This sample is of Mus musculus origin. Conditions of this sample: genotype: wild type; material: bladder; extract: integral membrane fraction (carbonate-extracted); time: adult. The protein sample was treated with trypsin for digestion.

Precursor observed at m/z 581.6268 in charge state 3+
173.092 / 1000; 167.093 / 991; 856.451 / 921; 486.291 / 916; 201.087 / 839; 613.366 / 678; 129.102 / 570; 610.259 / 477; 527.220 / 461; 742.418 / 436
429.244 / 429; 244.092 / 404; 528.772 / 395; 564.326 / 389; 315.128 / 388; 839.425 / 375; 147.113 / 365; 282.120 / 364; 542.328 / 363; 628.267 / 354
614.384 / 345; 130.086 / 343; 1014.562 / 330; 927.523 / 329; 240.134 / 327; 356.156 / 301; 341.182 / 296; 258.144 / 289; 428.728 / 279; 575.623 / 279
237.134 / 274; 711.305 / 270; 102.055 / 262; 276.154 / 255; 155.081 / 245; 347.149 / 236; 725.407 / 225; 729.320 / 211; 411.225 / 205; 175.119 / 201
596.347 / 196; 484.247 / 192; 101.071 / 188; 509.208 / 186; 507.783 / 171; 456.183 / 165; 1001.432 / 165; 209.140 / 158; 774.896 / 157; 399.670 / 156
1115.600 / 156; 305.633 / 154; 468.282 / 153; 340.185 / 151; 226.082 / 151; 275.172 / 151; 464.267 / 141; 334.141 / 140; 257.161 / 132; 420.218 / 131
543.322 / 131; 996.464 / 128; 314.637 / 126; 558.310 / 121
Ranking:
1) H[+57.0215]SSSATTSGQQKPLEK (confidence 70%)
2) [+57.0215]-HSSSATTSGQQKPLEK (confidence 20%)
Source protein: Synemin (Synm, Q70IV5)
Ions assigned, assuming the first: 101.071 = imm. Q | 102.055 = imm. E | 129.102 = y1-18 | 130.086 = y1-17 | 147.113 = y1 | 155.081 = AT-18 internal | 167.093 = a1 | 173.092 = AT internal | 257.161 = QK internal | 258.144 = y2-18 | 276.154 = y2 | 282.120 = b2 | 305.633 = b6-18^2 | 314.637 = b6^2 | 340.185 = PLE internal | 356.156 = b7-18^2 | 399.670 = b8-18^2 | 456.183 = b4 | 464.267 = y8^2 | 468.282 = y4-18 | 486.291 = y4 | 507.783 = y9^2 | 509.208 = b5-18 | 527.220 = b5 | 558.310 = y10^2 | 575.623 = parent-18^3 | 610.259 = b6-18 | 614.384 = y5 | 628.267 = b6 | 711.305 = b7-18 | 729.320 = b7 | 774.896 = y15^2 | 927.523 = y8 | 1001.432 = b10 | 1014.562 = y9 | 1115.600 = y10